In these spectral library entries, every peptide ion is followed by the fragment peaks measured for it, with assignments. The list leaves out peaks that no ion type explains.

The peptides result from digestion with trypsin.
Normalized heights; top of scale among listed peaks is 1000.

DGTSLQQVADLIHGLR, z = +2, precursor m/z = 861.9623
110.071 | 316 = imm(H)
175.122 | 128 = y1
345.223 | 235 = y3
456.210 | 174 = b5-H2O
482.282 | 401 = y4
595.368 | 164 = y5
708.441 | 394 = y6
823.483 | 293 = y7
894.518 | 1000 = y8
993.586 | 751 = y9
1104.617 | 182 = y10-NH3
1121.642 | 830 = y10
1232.674 | 259 = y11-NH3
1249.700 | 659 = y11
How sure: 99%

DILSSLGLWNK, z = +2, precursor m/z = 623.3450
129.101 | 94 = y1-H2O
147.113 | 79 = y1
159.092 | 56 = imm(W)
201.123 | 1000 = a2
229.120 | 370 = b2
244.131 | 46 = y2-NH3
261.156 | 114 = y2
301.130 | 28 = WN internal
447.236 | 203 = y3
617.341 | 227 = y5
730.425 | 118 = y6
817.460 | 224 = y7
886.473 | 45 = y8-H2O
904.490 | 452 = y8
1017.576 | 288 = y9
How sure: 99%

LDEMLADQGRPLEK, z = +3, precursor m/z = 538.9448
104.053 | 136 = imm(M)
147.112 | 748 = y1
201.121 | 493 = a2
229.120 | 504 = b2
235.138 | 464 = y4-NH3^2
258.147 | 126 = y2-H2O
376.119 | 214 = DEM internal
486.295 | 171 = y4
699.413 | 321 = y6
827.475 | 490 = y7
942.499 | 728 = y8
1013.538 | 1000 = y9
1257.662 | 236 = y11
How sure: 99%

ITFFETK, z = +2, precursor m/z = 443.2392
120.081 | 378 = imm(F)
129.102 | 445 = y1-H2O
147.113 | 174 = y1
187.144 | 543 = a2
197.128 | 79 = b2-H2O
215.139 | 222 = b2
230.147 | 93 = y2-H2O
248.159 | 538 = y2
267.149 | 166 = FF-CO internal
277.118 | 123 = FE internal
295.144 | 151 = FF internal
359.193 | 285 = y3-H2O
377.200 | 197 = y3
396.192 | 115 = TFF internal
424.188 | 103 = FFE internal
524.271 | 502 = y4
653.327 | 46 = y5-H2O
671.340 | 818 = y5
754.375 | 105 = y6-H2O
772.388 | 1000 = y6
How sure: 99%